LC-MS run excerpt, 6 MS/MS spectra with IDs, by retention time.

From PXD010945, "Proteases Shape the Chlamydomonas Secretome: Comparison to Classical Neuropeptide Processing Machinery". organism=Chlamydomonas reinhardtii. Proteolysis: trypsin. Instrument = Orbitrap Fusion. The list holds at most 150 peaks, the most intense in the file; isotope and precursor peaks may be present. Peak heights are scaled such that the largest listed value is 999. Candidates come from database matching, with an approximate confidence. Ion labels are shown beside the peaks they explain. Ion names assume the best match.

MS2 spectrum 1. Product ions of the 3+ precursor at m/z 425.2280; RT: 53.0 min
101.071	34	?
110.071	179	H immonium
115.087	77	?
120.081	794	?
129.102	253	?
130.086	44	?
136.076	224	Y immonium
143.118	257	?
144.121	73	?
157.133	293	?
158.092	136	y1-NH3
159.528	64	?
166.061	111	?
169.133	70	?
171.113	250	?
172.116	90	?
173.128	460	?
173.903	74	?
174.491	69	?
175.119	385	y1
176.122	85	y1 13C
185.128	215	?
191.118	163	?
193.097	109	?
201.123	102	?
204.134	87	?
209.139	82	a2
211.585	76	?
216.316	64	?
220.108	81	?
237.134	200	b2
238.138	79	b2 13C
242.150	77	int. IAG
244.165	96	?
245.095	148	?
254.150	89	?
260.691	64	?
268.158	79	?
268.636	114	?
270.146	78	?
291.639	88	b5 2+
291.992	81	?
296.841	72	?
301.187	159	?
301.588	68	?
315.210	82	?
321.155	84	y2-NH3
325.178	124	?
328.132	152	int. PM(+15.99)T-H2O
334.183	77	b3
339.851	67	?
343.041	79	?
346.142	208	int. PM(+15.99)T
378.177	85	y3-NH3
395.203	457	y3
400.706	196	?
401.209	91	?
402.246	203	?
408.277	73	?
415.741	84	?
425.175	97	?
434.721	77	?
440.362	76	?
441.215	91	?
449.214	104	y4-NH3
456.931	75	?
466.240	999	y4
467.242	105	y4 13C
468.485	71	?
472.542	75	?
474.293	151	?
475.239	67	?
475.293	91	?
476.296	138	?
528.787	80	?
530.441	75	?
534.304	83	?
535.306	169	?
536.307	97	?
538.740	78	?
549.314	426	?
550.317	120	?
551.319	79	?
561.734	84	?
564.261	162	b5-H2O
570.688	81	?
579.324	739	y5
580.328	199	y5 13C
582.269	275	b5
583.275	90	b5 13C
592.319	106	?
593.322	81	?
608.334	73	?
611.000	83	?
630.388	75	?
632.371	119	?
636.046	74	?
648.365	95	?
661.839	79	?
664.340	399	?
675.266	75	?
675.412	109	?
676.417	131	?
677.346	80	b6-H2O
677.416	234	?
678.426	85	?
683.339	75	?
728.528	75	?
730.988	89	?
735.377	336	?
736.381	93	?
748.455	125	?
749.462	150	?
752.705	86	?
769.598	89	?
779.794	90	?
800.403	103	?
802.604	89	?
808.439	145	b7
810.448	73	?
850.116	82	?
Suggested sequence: VHPM(+15.99)TIIAGYR
Match probability: 99%
Alternative assignments: n/a

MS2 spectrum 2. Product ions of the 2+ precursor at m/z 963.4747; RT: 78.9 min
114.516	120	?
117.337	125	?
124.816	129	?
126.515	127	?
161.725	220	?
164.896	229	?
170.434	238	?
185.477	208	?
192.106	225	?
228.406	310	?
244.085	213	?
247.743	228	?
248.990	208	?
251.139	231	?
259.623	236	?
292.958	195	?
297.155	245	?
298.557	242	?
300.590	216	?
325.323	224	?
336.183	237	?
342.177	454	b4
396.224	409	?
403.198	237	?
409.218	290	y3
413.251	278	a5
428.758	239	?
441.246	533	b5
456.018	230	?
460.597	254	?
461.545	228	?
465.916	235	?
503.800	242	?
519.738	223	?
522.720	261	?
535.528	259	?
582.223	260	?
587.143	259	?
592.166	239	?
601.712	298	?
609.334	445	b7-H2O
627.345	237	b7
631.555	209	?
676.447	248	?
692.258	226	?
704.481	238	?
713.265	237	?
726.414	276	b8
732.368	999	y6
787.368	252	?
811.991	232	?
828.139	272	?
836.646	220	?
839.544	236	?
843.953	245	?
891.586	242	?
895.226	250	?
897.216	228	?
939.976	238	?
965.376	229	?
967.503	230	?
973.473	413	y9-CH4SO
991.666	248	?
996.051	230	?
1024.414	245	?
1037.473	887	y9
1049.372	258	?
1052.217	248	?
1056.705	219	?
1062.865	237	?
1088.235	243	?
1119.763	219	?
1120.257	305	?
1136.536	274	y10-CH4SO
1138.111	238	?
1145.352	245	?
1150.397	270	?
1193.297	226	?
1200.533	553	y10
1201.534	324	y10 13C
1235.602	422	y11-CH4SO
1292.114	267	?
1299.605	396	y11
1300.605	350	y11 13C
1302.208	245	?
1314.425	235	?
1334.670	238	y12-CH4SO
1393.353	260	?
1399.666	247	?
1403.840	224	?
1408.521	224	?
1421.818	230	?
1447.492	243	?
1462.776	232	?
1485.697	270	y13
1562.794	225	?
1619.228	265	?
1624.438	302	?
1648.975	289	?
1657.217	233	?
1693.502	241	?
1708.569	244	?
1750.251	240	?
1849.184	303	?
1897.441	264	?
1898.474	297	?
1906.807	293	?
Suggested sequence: AGVNVSVVYGTM(+15.99)PPEAYR
Match probability: 90%
Alternative assignments: n/a

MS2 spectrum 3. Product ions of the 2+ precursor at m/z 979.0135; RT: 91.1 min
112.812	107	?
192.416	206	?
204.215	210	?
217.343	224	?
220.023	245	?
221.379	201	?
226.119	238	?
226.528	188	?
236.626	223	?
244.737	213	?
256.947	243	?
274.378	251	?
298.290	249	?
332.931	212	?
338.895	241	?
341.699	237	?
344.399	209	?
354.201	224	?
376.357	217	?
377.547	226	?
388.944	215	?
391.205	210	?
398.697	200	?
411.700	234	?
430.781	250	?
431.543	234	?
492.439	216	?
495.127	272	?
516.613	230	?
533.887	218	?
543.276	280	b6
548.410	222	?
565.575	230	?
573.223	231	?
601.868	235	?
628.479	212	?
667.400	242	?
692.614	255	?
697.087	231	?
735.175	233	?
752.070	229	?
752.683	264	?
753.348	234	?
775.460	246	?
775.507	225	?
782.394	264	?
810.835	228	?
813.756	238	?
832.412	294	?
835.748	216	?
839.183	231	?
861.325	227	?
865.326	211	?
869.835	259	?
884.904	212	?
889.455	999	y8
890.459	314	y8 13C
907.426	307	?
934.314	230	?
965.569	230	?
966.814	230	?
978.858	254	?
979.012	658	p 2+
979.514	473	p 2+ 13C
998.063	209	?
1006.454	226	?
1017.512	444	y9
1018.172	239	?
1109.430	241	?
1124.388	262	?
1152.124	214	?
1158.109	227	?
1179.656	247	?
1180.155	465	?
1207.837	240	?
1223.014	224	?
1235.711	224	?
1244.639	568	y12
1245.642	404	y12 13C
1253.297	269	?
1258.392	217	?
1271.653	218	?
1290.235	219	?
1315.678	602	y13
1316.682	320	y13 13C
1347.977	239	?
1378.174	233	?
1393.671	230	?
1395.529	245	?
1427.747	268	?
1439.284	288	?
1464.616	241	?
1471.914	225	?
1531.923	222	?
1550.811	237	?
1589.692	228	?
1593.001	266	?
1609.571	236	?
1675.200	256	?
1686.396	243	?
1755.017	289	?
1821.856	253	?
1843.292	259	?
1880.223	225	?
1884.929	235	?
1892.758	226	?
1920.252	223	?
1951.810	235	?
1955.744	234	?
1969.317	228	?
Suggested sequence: VGLGTDVAGGIQPSMLSAQR
Match probability: 90%
Alternative assignments: n/a

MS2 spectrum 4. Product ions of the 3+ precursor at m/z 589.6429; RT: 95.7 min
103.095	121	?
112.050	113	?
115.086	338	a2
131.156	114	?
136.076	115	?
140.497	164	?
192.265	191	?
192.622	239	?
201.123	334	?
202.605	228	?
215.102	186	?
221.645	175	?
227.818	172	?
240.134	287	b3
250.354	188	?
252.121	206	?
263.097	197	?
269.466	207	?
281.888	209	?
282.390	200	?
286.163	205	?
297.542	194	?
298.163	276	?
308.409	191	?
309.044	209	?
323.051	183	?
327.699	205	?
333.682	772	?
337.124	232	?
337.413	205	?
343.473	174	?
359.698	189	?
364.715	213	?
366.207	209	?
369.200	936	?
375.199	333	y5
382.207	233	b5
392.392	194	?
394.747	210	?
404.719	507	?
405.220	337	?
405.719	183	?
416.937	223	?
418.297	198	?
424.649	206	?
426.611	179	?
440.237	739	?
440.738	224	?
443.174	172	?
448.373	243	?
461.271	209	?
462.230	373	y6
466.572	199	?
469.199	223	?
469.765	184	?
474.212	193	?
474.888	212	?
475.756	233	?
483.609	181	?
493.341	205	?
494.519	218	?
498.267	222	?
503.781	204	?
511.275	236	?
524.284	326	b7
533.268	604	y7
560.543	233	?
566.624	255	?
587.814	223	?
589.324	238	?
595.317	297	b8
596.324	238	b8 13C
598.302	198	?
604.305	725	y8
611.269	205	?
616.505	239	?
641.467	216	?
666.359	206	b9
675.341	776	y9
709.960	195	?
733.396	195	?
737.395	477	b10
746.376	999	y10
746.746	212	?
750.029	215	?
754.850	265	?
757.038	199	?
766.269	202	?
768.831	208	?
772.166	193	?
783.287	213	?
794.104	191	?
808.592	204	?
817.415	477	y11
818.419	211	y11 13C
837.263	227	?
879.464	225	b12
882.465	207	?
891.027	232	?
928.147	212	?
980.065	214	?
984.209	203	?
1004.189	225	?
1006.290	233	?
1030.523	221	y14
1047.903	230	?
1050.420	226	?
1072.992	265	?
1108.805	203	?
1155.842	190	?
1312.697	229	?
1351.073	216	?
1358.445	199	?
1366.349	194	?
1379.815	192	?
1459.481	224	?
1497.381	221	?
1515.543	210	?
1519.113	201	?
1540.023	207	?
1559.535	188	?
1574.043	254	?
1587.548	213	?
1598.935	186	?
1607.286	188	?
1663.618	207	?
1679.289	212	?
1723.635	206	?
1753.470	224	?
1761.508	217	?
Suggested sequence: AAPAAAAAAAAAAAAAAASGGGGK
Match probability: 99%
Alternative assignments: n/a

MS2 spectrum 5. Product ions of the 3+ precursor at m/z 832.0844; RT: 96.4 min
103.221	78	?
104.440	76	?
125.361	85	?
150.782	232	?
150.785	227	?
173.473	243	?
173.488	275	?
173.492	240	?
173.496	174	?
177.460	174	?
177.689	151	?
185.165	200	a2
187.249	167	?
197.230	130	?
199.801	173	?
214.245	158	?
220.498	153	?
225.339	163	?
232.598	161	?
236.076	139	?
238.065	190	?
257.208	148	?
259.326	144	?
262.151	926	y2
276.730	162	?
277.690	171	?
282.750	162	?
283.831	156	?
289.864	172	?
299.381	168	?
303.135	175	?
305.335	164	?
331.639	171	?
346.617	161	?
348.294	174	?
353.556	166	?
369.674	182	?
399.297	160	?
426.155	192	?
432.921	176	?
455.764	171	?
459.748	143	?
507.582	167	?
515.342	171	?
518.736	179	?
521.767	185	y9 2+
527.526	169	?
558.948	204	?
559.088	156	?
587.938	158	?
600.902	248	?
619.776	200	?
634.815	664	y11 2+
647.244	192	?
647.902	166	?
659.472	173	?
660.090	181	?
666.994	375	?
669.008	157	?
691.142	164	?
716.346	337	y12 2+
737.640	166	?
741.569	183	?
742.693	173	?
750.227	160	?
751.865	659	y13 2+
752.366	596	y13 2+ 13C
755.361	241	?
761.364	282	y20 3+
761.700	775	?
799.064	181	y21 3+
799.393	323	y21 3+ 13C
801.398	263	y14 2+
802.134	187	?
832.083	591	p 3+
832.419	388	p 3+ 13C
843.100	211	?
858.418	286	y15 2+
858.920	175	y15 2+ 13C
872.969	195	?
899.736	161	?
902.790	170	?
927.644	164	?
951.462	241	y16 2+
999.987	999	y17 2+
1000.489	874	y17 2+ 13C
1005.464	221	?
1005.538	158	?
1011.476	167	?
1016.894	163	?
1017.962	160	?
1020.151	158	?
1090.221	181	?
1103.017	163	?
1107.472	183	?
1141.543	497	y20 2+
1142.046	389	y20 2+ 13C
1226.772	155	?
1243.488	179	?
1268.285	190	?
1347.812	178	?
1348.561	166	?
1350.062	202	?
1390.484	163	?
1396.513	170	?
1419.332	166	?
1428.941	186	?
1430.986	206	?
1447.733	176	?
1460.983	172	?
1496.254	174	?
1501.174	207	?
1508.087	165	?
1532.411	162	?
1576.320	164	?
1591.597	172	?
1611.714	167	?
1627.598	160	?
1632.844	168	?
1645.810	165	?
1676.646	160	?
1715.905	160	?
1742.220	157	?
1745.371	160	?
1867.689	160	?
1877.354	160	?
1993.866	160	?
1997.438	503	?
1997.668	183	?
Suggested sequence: VLGPEPWNVAYPEPSIRPDDSR
Match probability: 90%
Alternative assignments: n/a

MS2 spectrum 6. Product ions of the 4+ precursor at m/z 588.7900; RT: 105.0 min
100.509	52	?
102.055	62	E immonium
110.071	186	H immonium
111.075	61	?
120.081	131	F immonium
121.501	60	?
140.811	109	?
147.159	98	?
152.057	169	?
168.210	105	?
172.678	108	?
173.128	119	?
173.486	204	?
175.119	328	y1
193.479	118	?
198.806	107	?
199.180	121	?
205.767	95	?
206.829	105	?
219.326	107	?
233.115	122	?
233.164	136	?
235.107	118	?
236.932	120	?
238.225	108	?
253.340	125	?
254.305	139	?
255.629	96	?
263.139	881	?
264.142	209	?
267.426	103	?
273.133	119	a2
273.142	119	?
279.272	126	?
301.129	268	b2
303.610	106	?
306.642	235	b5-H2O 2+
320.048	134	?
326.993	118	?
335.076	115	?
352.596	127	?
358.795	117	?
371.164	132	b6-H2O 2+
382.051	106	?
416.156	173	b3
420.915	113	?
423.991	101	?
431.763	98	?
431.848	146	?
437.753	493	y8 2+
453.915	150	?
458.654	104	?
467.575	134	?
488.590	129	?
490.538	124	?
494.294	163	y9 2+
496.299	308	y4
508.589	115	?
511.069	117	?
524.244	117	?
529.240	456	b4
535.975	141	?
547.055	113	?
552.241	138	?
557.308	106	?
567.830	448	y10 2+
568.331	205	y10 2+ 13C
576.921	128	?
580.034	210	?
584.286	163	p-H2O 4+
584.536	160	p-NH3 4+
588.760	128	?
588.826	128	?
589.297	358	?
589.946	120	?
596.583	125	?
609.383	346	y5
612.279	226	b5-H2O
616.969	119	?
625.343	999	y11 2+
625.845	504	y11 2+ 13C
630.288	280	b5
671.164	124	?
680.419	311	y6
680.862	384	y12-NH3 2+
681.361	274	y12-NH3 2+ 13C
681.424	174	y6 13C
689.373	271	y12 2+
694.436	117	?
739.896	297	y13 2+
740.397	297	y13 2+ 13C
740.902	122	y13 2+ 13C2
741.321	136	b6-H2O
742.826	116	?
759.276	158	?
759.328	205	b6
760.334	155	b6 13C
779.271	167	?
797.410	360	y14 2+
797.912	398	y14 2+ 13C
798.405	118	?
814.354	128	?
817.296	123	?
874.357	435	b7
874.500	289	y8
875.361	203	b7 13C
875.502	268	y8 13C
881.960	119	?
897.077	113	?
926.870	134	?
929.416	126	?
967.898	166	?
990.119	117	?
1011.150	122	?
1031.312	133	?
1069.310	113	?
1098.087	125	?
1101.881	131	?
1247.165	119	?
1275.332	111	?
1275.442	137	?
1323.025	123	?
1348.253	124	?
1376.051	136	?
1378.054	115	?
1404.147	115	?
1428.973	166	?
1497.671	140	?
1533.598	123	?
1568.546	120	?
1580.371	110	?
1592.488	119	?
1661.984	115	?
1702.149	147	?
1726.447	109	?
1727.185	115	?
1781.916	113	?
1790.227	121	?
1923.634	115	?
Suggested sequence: HYDLTEDTQDFIGHALALHR
Match probability: 99%
Alternative assignments: n/a